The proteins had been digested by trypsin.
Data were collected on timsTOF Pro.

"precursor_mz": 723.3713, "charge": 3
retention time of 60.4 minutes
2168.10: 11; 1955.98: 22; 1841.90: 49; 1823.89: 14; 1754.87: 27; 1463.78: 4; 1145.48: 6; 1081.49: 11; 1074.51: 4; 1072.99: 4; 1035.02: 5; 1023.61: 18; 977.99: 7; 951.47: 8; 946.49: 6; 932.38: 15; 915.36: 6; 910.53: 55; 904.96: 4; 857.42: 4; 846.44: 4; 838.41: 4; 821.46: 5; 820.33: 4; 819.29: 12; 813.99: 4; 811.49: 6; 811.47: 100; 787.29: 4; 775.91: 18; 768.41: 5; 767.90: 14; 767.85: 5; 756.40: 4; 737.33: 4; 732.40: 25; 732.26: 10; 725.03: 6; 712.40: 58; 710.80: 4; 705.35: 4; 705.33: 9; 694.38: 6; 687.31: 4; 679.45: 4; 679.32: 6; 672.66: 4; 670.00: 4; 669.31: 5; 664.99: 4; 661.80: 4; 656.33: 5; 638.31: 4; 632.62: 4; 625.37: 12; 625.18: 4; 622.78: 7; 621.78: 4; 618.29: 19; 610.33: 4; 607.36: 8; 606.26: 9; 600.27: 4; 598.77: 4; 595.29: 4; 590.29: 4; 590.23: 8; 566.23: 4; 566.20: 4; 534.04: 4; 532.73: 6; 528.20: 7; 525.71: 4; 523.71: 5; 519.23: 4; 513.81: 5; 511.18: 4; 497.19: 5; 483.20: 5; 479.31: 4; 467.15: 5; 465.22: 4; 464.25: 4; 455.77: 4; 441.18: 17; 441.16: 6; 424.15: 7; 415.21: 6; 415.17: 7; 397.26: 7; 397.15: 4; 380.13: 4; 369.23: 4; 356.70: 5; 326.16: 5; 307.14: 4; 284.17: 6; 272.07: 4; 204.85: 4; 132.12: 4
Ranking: {"VNLSGM(+15.99)SPNNDLVVSEVIHK": "confident, 99%"}
Formula: C92H154N26O32S; Mass error: -1.0 ppm; Cleavages seen: 13 of 19; Measured neutral mass: 2167.092 Da; Order taken from the database: G5-M6, P8-D11, E16-V17, H19-K20
Interpreted peaks: 811.47 y7, 712.40 y6, 910.53 y8, 1841.90 y17, 1754.87 y16, 732.40 y13^2, 618.29 b6, 775.91 y14^2, 1023.61 y9, 1823.89 y17-18, 625.37 y5, 1081.49 b11-64, 2168.10 parent, 705.33 b7, 607.36 y5-18, 977.99 y18^2, 397.26 y3, 284.17 y2, 1145.48 b11, 694.38 y6-18, 356.70 y6^2, 1035.02 y19^2, 600.27 b6-18, 1463.78 y13, 455.77 y8^2, 687.31 b7-18